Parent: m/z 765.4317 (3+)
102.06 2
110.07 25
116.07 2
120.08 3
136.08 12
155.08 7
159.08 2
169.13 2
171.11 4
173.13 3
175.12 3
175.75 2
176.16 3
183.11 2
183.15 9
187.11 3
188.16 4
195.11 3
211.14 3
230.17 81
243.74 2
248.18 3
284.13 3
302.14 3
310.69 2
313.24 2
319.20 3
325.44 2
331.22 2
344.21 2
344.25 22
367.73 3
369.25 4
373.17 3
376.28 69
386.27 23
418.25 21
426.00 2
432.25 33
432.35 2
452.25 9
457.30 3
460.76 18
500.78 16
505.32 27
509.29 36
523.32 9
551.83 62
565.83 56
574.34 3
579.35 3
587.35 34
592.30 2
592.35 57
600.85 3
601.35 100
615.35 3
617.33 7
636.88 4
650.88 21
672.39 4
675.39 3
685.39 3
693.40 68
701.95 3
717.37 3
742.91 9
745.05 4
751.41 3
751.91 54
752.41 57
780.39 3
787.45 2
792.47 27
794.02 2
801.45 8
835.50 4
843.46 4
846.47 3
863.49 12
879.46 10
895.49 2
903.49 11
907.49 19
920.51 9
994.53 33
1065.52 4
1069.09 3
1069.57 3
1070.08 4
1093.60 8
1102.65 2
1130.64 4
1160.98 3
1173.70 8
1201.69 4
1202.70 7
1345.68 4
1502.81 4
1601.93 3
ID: (tmt)-RPGPPEGPLAVSDVTSEK(tmt)
Estimated confidence: high
Mods: a TMT 6/10/11-plex tag on the N-terminus and a TMT 6/10/11-plex tag on K18
Monoisotopic mass: 2293.2684 Da
Error: +2.1 ppm
Bond coverage: 15 of 17
From protein: Titin (Ttn, A2ASS6)
Protein positions: 23343-23360
Organism: Mus musculus
Neutral mass: 2293.273 Da
Termini: one end was not made by the enzyme
Residues whose order the peaks leave open: P2-P4
Ion assignments:
102.06	E immonium
155.08	int. PG
171.11	int. AV
183.15	int. PL-CO
187.11	int. VS
195.11	int. PP
211.14	int. PL
230.17	whole tag
284.13	int. PEG
302.14	int. VSD
310.69	b4-NH3++
319.20	b4++
367.73	b5++
373.17	int. AVSD
376.28	y1
386.27	b1
432.25	b6++
452.25	b7-NH3++
460.76	b7++
500.78	b8-NH3++
505.32	y2
509.29	b8++
523.32	b3-NH3
565.83	b9++
574.34	y3-H2O
592.35	y3
601.35	b10++
650.88	b11++
675.39	y4-H2O
685.39	b12-H2O++
693.40	y4
742.91	b13-H2O++
751.91	b13++
752.41	b13++ 13C
792.47	y5
801.45	b14++
835.50	a6
843.46	b15-NH3++
846.47	b6-NH3
863.49	b6
895.49	b16++
903.49	b7-NH3
907.49	y6
920.51	b7
994.53	y7
1093.60	y8
1102.65	a9
1130.64	b9
1173.70	a10
1201.69	b10
1502.81	b13

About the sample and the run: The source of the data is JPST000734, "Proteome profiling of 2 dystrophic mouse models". Sample from Mus musculus. Recorded for this sample: strain: C57BL/6 background; material: tibialis anterior muscle; health: mixed: healthy and Duchenne muscular dystrophy models; multiplexed genotypes: wild type, mdx, mdx52 (3 mice each); fraction: IEF fraction 65. The digest was prepared with trypsin. MS instrument: Q Exactive | fragmentation: HCD.